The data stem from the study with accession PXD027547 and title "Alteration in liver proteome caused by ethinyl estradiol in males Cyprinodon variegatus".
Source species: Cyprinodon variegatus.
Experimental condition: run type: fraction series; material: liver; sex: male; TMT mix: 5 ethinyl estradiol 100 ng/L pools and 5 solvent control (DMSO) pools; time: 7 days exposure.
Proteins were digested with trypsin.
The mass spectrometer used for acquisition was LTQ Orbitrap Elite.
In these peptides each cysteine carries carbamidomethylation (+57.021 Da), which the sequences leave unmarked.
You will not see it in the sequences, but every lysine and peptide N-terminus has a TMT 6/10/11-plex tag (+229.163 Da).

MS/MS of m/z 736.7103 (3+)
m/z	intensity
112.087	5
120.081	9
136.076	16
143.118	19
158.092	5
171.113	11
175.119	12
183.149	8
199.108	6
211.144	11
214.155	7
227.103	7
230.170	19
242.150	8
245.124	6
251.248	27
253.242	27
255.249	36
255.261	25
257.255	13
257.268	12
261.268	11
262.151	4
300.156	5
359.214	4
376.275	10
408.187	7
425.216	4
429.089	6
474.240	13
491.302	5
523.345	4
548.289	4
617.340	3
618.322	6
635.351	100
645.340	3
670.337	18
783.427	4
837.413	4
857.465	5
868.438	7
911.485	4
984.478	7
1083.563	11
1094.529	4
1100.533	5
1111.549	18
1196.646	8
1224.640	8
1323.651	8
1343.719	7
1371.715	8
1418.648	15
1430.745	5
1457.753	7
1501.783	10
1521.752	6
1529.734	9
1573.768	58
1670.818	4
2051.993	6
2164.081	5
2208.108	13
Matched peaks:
  175.12 y1
  262.15 y2
  425.22 y3
  635.35 y5
  837.41 y7
  984.48 y8
  1323.65 y11
  1521.75 y13
  359.21 b1
  474.24 b2
  1111.55 b8
  1224.64 b9
  1371.72 b10
  1573.77 b12
  1670.82 b13
  158.09 y1-NH3
  245.12 y2-NH3
  408.19 y3-NH3
  617.34 y5-H2O
  618.32 y5-NH3
  670.34 b4-NH3
  868.44 b6-NH3
  1094.53 b8-NH3
  1083.56 a8
  1196.65 a9
  1343.72 a10
  2208.11 precursor
  171.11 internal PT-CO
  183.15 internal PL-CO
  199.11 internal PT
  211.14 internal PL
  227.10 internal PE
  112.09 imm(R-NH3)
  120.08 imm(F)
  136.08 imm(Y)
  230.17 tag ion
Rank 1: EDGRPTPELFSDPLYSR (confident)
Mods: only the fixed ones
Chemical formula: C95[13C]4H151N24[15N]O32
Monoisotopic mass: 2207.1062 Da
Error: +1.3 ppm
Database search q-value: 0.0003
Measured neutral mass: 2207.109 Da
Order not shown by the fragments: G3-R4, P5-T6, P7-E8, S11-D12